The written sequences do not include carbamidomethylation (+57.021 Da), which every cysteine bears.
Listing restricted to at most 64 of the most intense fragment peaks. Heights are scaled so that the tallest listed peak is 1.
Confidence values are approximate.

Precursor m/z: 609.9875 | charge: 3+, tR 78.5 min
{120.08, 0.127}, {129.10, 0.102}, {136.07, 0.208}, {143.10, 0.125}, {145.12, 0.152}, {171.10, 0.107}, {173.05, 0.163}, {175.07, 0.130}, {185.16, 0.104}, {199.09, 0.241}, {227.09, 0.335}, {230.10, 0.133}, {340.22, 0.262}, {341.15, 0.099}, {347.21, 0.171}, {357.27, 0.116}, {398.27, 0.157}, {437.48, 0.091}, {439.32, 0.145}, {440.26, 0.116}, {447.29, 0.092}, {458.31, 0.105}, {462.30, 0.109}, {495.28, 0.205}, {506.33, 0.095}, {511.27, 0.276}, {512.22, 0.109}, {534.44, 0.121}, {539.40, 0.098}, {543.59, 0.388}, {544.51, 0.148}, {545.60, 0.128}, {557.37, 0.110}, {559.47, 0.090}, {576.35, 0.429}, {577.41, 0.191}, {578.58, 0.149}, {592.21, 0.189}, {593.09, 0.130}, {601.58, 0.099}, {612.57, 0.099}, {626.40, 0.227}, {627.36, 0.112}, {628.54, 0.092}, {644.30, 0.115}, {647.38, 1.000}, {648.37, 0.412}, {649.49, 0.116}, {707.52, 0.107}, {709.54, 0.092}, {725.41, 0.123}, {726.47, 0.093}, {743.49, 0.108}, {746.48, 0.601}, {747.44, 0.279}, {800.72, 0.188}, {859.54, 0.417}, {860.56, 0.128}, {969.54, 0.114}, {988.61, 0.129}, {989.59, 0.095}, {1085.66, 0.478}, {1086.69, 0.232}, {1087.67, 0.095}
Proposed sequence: TAGLDVSVPELVANDTAR, firm, 99%
Monoisotopic mass: 1826.9374 Da | Precursor error: +1.8 ppm | Share of listed intensity explained: 55% | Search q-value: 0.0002 | Source protein: SCP family extracellular subfamily protein (TGME49_239890, A0A125YJB6) | Neutral mass: 1826.941 Da | Order taken from the database: T1-G3, L4-D5, T16-A17
Annotated peaks: 175.07 y1, 347.21 y3, 462.30 y4, 576.35 y5, 647.38 y6, 746.48 y7, 859.54 y8, 988.61 y9, 1085.66 y10, 543.59 y10²⁺, 230.10 b3, 458.31 b5, 557.37 b6, 644.30 b7, 969.54 b10, 626.40 b7-H2O, 725.41 b8-H2O, 145.12 a2, 743.49 b8 or y14²⁺, 577.41 y5 iso1, 627.36 b7-H2O iso1, 648.37 y6 iso1, 747.44 y7 iso1, 860.56 y8 iso1, 989.59 y9 iso1, 1086.69 y10 iso1

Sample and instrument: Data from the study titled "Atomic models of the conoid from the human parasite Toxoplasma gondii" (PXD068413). The sample was obtained from Toxoplasma gondii. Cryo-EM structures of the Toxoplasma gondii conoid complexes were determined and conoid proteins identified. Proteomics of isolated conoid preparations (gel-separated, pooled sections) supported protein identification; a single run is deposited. Enzyme used for proteolysis: trypsin. Instrument = Orbitrap Eclipse. Fragment m/z values are accurate only to about 0.5.